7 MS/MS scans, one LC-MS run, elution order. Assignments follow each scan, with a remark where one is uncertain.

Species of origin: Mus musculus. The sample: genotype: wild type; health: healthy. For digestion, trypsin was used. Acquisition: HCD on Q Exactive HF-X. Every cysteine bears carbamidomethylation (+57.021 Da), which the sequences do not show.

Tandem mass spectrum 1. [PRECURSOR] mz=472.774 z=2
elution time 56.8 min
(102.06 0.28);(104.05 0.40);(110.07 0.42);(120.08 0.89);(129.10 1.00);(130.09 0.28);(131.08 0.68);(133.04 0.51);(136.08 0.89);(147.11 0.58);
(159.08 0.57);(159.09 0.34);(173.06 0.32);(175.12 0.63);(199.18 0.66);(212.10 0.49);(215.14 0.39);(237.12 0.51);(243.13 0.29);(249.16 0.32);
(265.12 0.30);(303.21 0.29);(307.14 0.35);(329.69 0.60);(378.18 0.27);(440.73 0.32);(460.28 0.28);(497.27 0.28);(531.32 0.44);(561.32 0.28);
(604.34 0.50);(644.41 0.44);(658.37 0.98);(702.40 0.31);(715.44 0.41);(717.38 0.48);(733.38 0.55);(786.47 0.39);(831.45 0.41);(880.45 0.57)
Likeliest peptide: ASAALAALEK
ID confidence: 0.99
PTMs: none | Share of listed intensity explained: 29% | Protein: Spermatid perinuclear RNA-binding protein (Strbp, Q91WM1) | Residues: 564-573
Fragment assignments: immonium E 102.06, y1-H2O 129.10, y1-NH3 130.09, a2 131.08, y1 147.11, b2 159.08, b3-H2O 212.10, y4 460.28, y5 531.32, y7 715.44, y8 786.47

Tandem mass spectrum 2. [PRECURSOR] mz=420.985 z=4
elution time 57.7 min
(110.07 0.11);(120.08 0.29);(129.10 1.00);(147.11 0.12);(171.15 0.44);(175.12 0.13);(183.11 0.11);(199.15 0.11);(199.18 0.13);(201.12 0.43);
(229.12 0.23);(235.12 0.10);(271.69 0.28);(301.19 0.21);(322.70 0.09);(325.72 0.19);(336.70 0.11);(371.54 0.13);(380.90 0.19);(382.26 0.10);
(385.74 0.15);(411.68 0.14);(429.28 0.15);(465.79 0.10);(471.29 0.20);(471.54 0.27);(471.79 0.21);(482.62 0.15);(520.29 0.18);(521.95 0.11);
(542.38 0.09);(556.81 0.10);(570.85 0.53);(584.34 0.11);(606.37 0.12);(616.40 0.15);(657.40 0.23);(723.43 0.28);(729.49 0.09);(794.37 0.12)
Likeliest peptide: VEGDLKGPDIDIKGPK
ID confidence: 0.90
Alternative assignments: VEGDIKGPEVDIKGPK (0.05)
Another sequence also explains some of the peaks.
PTMs: none | Share of listed intensity explained: 39% | Protein: AHNAK nucleoprotein (Ahnak, E9Q616) | Residues: 1343-1358
Fragment assignments (best match): y1-H2O 129.10, y1 147.11, a2 201.12, b2 229.12, y5++ 271.69, y3 301.19, y7++ 385.74, y4 429.28, y10++ 520.29, y11++ 584.34, y6 657.40

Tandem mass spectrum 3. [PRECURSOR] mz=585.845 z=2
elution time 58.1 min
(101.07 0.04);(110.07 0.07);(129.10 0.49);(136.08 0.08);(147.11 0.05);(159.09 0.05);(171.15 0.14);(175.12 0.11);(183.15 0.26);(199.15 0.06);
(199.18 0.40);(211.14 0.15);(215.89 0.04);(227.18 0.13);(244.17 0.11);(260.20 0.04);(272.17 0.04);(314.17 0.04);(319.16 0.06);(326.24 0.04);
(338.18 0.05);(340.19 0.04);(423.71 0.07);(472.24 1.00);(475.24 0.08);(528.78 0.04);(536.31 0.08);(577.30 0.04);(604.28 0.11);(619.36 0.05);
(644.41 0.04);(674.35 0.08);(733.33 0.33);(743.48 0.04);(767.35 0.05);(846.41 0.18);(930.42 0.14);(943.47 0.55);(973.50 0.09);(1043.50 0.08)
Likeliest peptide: LDQAVLDLKR
ID confidence: 0.70
Alternative assignments: something unlisted (0.30)
Fragment assignments: immonium Q 101.07, y1 175.12, y5 644.41, y6 743.48
Probably mixed in: VVDALGNAIDGK/2 at m/z 586.32, with y1 147.11, b3 314.17, y3 319.16, y7 674.35, y10 973.50

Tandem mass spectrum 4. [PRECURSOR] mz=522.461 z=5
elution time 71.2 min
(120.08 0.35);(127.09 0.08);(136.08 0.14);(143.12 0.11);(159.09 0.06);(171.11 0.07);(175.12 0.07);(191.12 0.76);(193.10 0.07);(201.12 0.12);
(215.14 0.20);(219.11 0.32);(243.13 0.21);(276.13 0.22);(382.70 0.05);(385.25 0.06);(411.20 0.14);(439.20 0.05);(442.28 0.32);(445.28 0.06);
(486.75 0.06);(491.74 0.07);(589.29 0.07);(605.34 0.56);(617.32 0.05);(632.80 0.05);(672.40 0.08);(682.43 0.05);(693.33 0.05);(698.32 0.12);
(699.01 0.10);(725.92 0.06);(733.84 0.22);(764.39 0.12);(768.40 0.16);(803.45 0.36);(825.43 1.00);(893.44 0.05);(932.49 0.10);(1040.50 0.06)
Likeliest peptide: VWDLNMEGRPVETHQVHEYLR
ID confidence: 0.60
Alternative assignments: something unlisted (0.40)
Fragment assignments: immonium Y 136.08, immonium W 159.09, y1 175.12, y15+++ 617.32, y17+++ 699.01
Probably mixed in: AFGYYGPLR/2 at m/z 522.27, with b2 219.11, b3 276.13, y3 385.25, b4 439.20, y4 442.28, y5 605.34, y6 768.40, y7 825.43

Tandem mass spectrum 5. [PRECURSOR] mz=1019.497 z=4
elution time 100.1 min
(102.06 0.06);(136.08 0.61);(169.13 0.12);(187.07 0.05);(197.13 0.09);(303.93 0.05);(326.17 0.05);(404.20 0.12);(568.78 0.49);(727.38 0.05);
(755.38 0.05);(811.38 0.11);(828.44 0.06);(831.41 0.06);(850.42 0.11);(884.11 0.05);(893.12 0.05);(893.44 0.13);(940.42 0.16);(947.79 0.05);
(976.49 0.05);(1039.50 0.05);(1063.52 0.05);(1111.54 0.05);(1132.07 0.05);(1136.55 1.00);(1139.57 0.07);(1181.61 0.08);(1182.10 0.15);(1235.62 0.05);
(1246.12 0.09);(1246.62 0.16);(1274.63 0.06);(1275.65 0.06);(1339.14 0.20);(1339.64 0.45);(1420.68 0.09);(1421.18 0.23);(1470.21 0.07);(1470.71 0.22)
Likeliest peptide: SKGHGFITPADGGPDIFLHISDVEGEYVPVEGDEVTYK
ID confidence: 0.90
PTMs: none | Share of listed intensity explained: 82% | Protein: Calcium-regulated heat stable protein 1 (Carhsp1, Q9CR86) | Residues: 74-111
Fragment assignments: immonium E 102.06, immonium Y 136.08, internal VP-CO 169.13, internal AD 187.07, internal VP 197.13, internal PDI 326.17, y10++ 568.78, b7 727.38, y7 811.38, b8 828.44, y8 940.42, y9 1039.50, b11 1111.54, b22++ 1132.07, y10 1136.55, b23++ 1181.61, y11 1235.62, b24++ 1246.12, b24++ iso1 1246.62, b25++ 1274.63, b26++ 1339.14, b26++ iso1 1339.64, b27++ 1420.68, b27++ iso1 1421.18, b28++ 1470.21, b28++ iso1 1470.71

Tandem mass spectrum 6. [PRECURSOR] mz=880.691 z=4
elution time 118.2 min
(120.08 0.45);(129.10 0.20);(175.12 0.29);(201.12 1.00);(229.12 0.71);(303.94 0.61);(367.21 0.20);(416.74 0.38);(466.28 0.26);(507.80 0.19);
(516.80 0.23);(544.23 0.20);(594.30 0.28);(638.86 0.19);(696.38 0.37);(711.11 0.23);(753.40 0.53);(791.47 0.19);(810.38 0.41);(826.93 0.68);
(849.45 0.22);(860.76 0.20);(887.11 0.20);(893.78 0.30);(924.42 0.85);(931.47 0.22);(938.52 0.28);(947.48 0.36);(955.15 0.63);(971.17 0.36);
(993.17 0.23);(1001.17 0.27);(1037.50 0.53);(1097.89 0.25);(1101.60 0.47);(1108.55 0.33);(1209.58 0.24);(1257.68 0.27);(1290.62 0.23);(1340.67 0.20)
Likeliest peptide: DLADELALVDVMEDKLKGEMM[+15.9949]DLQHGSLFLK
ID confidence: 0.45
Alternative assignments: DLADELALVDVMEDKLKGEM[+15.9949]MDLQHGSLFLK (0.05); DLADELALVDVM[+15.9949]EDKLKGEMMDLQHGSLFLK (0.05); something unlisted (0.45)
Same sequence; the site is what is uncertain.
Fragment assignments (best match): immonium F 120.08, y1-H2O 129.10, a2 201.12, b2 229.12, b5 544.23, y22+++ 860.76, y23+++ 893.78, y24+++ 931.47, y25+++ 955.15, y29+++ 1097.89, b20++ 1108.55, y22++ 1290.62

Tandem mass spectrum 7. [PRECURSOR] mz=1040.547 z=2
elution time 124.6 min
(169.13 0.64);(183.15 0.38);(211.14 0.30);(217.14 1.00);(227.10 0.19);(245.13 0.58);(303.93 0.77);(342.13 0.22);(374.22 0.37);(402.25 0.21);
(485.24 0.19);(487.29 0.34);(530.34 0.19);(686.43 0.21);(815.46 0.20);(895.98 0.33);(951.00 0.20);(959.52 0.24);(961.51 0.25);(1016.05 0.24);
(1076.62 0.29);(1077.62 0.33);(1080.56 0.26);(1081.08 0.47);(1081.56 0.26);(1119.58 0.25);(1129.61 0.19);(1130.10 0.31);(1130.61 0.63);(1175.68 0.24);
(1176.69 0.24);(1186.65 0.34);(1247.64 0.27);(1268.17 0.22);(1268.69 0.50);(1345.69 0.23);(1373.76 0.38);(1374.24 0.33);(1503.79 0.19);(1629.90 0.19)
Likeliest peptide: FSMLVAAIQSAGLM[+15.9949]EILNR
ID confidence: 0.60
Alternative assignments: something unlisted (0.40)
Fragment assignments: y3 402.25, b8-H2O 815.46, b9 961.51, b11 1119.58, y11 1247.64